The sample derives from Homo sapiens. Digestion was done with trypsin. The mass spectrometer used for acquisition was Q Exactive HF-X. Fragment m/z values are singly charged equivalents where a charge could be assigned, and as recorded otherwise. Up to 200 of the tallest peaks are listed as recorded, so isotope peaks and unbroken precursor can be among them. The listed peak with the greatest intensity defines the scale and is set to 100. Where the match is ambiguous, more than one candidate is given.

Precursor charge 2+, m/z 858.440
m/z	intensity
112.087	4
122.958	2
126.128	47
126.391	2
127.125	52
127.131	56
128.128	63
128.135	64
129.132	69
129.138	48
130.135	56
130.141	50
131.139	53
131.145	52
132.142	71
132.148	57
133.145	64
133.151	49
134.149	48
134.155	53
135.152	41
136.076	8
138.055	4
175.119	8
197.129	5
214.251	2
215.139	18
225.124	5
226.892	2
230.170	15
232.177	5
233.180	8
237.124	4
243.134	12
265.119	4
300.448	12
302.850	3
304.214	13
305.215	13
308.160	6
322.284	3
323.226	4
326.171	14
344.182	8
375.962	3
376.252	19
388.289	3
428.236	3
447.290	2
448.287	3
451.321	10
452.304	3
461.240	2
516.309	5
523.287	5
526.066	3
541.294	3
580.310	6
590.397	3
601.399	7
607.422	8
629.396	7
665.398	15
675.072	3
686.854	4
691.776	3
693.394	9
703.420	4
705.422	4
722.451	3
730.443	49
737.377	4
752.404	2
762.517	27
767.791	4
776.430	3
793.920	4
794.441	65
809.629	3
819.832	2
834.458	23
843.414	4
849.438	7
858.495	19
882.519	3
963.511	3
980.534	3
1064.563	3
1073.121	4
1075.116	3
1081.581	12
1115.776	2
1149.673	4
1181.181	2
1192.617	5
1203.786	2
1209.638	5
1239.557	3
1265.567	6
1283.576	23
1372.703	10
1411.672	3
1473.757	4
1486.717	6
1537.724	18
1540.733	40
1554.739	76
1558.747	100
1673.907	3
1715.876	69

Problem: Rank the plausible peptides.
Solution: {"ELTYQTEEDRK[+304.2071]": "99%"}

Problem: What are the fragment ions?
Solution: 112.087 = immonium R-NH3; 126.128 = reporter ion; 127.125 = reporter ion; 127.131 = reporter ion; 128.128 = reporter ion; 128.135 = reporter ion; 129.132 = reporter ion; 129.138 = reporter ion; 130.135 = reporter ion; 130.141 = reporter ion; 131.139 = reporter ion; 131.145 = reporter ion; 132.142 = reporter ion; 132.148 = reporter ion; 133.145 = reporter ion; 133.151 = reporter ion; 134.149 = reporter ion; 134.155 = reporter ion; 135.152 = reporter ion; 136.076 = immonium Y; 215.139 = a2; 225.124 = b2-H2O; 243.134 = b2; 305.215 = whole tag; 326.171 = b3-H2O; 344.182 = b3; 451.321 = y1; 541.294 = y6(2+); 590.397 = y2-NH3; 607.422 = y2; 686.854 = y8(2+); 705.422 = y3-NH3; 722.451 = y3; 737.377 = y9(2+); 793.920 = y10(2+); 834.458 = y4-NH3; 849.438 = precursor-H2O(2+); 963.511 = y5-NH3; 980.534 = y5; 1064.563 = y6-NH3; 1081.581 = y6; 1192.617 = y7-NH3; 1209.638 = y7; 1265.567 = b10; 1372.703 = y8; 1473.757 = y9; 1715.876 = precursor

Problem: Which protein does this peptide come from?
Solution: Myosin-2 (MYH2, Q9UKX2), residues 1855 to 1865; the same sequence is also encoded elsewhere (other genes: 4).

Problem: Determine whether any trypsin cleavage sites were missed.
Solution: 1, located after R10.

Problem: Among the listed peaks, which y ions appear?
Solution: y1, y2, y3, y5, y6, y7, y8, y9 and y10.